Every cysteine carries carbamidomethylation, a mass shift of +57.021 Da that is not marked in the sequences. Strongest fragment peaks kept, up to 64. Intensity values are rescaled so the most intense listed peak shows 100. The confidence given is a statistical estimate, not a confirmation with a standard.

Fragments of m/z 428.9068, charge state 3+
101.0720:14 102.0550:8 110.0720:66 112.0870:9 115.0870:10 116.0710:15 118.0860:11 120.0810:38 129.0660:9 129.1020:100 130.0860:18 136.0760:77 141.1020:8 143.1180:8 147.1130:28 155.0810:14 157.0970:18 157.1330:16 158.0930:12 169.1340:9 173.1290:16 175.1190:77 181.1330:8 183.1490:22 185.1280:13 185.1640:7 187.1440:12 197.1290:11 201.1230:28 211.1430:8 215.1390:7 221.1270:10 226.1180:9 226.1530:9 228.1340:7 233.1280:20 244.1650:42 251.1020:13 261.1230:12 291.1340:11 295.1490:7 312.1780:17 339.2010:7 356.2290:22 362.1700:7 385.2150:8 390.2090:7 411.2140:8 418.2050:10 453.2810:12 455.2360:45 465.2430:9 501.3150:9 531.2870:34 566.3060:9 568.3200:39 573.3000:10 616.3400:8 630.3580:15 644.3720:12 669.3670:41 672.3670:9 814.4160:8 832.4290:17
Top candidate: KVGAPYTLE(+14.02)HR
Posterior probability: 90%
Mods: methylation on E9; Formula: C58H93N17O16; Calculated mass: 1283.6986 Da; Error: -0.0 ppm; Explained intensity: 42%; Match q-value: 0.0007; Protein: Inorganic pyrophosphatase (ipp-1, Q6MVH7); Species: Neurospora crassa; Measured neutral mass: 1283.699 Da
Ion assignments: 175.1190 = y1 +R | 312.1780 = y2 +H | 455.2360 = y3 +E(+14.02) | 568.3200 = y4 +L | 669.3670 = y5 +T | 832.4290 = y6 +Y | 465.2430 = y7++ +P | 356.2290 = b4 | 453.2810 = b5 +P | 616.3400 = b6 +Y | 158.0930 = y1-NH3 | 295.1490 = y2-NH3 | 814.4160 = y6-H2O | 211.1430 = b2-NH3 | 339.2010 = b4-NH3 | 226.1180 = internal-GAP | 228.1340 = internal-VGA | 362.1700 = internal-PYT | 110.0720 = immonium H | 112.0870 = immonium R-NH3 | 136.0760 = immonium Y

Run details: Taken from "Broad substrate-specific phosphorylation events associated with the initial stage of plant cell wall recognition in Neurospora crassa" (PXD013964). Taxonomy: Neurospora crassa. The proteins were cleaved with trypsin. Spectra were acquired on Q Exactive.